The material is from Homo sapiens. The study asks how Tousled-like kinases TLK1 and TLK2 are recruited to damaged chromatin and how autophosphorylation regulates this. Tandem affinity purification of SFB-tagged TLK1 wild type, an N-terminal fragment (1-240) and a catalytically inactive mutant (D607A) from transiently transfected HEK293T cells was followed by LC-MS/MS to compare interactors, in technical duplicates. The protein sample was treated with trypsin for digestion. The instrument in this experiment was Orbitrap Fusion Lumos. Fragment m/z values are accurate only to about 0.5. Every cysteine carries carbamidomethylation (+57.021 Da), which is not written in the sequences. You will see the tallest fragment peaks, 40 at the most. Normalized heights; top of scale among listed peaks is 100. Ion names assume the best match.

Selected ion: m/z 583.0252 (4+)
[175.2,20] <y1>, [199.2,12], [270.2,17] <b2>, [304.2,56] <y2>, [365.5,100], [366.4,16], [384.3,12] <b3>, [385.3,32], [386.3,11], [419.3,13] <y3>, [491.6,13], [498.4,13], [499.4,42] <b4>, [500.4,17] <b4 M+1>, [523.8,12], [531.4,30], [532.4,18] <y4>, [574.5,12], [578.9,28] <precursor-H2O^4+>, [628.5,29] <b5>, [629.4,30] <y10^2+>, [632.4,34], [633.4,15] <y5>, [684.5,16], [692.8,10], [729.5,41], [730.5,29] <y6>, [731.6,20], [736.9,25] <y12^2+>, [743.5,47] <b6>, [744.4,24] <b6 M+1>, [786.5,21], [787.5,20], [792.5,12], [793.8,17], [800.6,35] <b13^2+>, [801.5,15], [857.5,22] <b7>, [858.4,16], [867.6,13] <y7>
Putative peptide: RINN(+0.98)EDNSQFKDHPTLN(+0.98)ER
Conf.: 0.65
Runners-up: RIN(+0.98)NEDNSQFKDHPTLN(+0.98)ER 0.30
The peaks do not settle the modification site.
Protein: Serine/threonine-protein kinase tousled-like 1 (TLK1, Q9UKI8)